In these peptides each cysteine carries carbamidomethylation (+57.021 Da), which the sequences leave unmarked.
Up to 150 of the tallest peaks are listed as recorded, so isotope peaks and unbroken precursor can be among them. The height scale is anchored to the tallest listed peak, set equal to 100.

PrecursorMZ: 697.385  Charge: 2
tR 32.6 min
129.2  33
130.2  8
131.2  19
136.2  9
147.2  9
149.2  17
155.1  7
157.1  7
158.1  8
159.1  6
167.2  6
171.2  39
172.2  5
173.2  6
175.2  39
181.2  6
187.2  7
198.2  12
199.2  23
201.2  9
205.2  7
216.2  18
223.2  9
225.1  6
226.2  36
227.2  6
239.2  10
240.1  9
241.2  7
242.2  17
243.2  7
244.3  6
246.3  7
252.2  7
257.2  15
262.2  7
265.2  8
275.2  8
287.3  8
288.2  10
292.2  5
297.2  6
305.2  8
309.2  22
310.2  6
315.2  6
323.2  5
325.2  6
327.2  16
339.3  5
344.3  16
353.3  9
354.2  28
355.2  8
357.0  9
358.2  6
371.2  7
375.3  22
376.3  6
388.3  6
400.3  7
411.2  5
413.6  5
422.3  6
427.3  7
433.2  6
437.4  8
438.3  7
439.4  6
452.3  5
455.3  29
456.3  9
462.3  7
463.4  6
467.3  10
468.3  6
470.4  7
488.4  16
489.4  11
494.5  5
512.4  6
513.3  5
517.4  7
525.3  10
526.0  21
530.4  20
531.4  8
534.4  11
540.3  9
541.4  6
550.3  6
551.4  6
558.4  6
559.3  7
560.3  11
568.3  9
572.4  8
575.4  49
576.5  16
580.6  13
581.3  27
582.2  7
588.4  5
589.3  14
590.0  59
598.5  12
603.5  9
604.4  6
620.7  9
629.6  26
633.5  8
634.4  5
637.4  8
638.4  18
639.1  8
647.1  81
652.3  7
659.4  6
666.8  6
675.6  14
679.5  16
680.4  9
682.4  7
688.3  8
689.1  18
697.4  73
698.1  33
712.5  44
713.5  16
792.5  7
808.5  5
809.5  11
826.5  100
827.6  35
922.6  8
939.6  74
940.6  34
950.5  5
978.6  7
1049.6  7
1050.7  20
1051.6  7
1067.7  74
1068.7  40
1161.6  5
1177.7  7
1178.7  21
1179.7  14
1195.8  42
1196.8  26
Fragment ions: 175.2 y1+, 288.2 y2+, 375.3 y3+, 488.4 y4+, 575.4 y5+, 712.5 y6+, 357.0 y6++, 826.5 y7+, 939.6 y8+, 1067.7 y9+, 534.4 y9++, 1195.8 y10+, 598.5 y10++, 647.1 y11++, 199.2 b2+, 327.2 b3+, 455.3 b4+, 568.3 b5+, 682.4 b6+, 157.1 y1-H2O+, 158.1 y1-NH3+, 558.4 y5-NH3+, 808.5 y7-H2O+, 809.5 y7-NH3+, 922.6 y8-NH3+, 1049.6 y9-H2O+, 1050.7 y9-NH3+, 1177.7 y10-H2O+, 1178.7 y10-NH3+, 181.2 b2-H2O+, 309.2 b3-H2O+, 437.4 b4-H2O+, 550.3 b5-H2O+, 551.4 b5-NH3+, 171.2 a2+, 427.3 a4+, 540.3 a5+, 376.3 y3+ isotope, 456.3 b4+ isotope, 576.5 y5+ isotope, 713.5 y6+ isotope, 827.6 y7+ isotope, 940.6 y8+ isotope, 1051.6 y9-NH3+ isotope, 1068.7 y9+ isotope, 1179.7 y10-NH3+ isotope, 1196.8 y10+ isotope
Peptide: TPQQINHSLSLR
ID confidence: 99%
Calculated mass: 1392.7474 Da; Source protein: Pyruvate, phosphate dikinase (Tb11.02.4150, Q385E1); Protein's organism: Trypanosoma brucei

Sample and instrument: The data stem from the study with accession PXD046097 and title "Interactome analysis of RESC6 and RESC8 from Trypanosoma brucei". The sample was sourced from Trypanosoma brucei. Sample details: strain: procyclic form 29-13; material: mitochondrial extract; extract: streptavidin pulldown of biotinylated proteins; genotype: RESC8-TurboID, RESC14 RNAi. Protease used: trypsin. How were the spectra acquired? On Orbitrap Fusion Lumos, using HCD. Expect fragment mass errors of up to 0.5 m/z.